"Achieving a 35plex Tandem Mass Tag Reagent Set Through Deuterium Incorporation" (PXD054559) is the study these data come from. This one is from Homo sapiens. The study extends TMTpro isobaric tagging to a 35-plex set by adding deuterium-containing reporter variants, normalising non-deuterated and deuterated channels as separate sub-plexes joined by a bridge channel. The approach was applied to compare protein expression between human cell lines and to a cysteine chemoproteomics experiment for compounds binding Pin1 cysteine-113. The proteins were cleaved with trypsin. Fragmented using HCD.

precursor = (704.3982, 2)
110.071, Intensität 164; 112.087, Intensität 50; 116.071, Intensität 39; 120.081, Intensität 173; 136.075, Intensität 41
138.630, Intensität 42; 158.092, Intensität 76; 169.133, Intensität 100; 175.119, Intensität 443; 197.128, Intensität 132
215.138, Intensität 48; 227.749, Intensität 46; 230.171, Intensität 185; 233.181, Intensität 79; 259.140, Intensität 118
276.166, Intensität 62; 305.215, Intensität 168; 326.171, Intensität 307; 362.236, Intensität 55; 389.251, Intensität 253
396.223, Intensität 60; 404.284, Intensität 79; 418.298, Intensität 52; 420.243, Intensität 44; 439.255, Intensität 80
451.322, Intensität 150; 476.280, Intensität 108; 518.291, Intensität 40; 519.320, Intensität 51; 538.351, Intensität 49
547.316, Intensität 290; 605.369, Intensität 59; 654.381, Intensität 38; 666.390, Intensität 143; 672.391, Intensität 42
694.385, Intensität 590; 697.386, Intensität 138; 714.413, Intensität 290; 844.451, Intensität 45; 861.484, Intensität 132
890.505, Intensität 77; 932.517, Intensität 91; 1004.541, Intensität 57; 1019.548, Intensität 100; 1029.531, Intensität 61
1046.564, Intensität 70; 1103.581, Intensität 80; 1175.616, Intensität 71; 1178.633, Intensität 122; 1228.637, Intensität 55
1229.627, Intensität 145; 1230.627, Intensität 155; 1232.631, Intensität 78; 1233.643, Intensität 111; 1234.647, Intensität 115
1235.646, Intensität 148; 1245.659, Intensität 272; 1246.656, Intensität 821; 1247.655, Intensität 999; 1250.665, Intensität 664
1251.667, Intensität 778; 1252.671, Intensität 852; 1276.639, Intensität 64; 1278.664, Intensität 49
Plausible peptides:
#1 (tmtpro)-GNAFPVEITR, probability 99%
Elemental formula: C57[13C]7H103N15[15N]2O18; Theoretical neutral mass: 1406.7843 Da; Share of listed intensity explained: 36%; Bond coverage: 8 of 9; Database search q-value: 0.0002; Protein's organism: Homo sapiens
Matched peaks:
- 175.12: y(1)
- 276.17: y(2)
- 389.25: y(3)
- 518.29: y(4)
- 714.41: y(6)
- 861.48: y(7)
- 932.52: y(8)
- 1046.56: y(9)
- 362.24: b(1)
- 476.28: b(2)
- 547.32: b(3)
- 694.39: b(4)
- 890.51: b(6)
- 1019.55: b(7)
- 158.09: y(1)-17
- 259.14: y(2)-17
- 697.39: y(6)-17
- 844.45: y(7)-17
- 1029.53: y(9)-17
- 519.32: a(3)
- 666.39: a(4)
- 326.17: int. PVE
- 439.26: int. PVEI
- 112.09: imm R-17
- 120.08: imm F
- 305.22: cleaved tag